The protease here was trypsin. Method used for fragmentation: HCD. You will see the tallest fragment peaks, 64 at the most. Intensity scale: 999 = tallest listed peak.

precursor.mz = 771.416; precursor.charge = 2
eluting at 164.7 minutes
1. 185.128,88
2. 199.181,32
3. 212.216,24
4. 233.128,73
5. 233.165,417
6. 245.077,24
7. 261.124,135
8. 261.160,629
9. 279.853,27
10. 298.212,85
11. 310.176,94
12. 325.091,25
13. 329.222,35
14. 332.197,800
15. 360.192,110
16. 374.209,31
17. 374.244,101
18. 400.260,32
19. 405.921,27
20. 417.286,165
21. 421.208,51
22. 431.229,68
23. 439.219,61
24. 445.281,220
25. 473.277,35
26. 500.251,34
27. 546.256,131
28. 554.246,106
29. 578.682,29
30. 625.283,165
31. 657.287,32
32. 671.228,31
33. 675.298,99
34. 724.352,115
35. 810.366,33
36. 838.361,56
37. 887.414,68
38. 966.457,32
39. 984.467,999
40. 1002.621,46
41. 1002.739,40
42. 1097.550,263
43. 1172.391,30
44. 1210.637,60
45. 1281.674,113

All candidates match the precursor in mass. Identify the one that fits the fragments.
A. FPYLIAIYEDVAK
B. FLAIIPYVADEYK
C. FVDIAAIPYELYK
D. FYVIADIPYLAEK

Answer: B, FLAIIPYVADEYK. The b and y ions that match come to 1 for A, 13 for B, 1 for C and 0 for D.

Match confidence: confident
Ion assignments: 310.176: y2 | 439.219: y3 | 554.246: y4 | 625.283: y5 | 724.352: y6 | 887.414: y7 | 984.467: y8 | 1097.550: y9 | 1210.637: y10 | 1281.674: y11 | 261.160: b2 | 332.197: b3 | 445.281: b4 | 421.208: y3-H2O | 966.457: y8-H2O | 233.165: a2 | 417.286: a4 | 185.128: internal-LA | 233.128: internal-PY-CO | 245.077: internal-DE | 261.124: internal-PY | 298.212: internal-LAI | 360.192: internal-PYV | 374.209: internal-IPY | 431.229: internal-PYVA | 473.277: internal-IPYV | 546.256: internal-PYVAD | 675.298: internal-PYVADE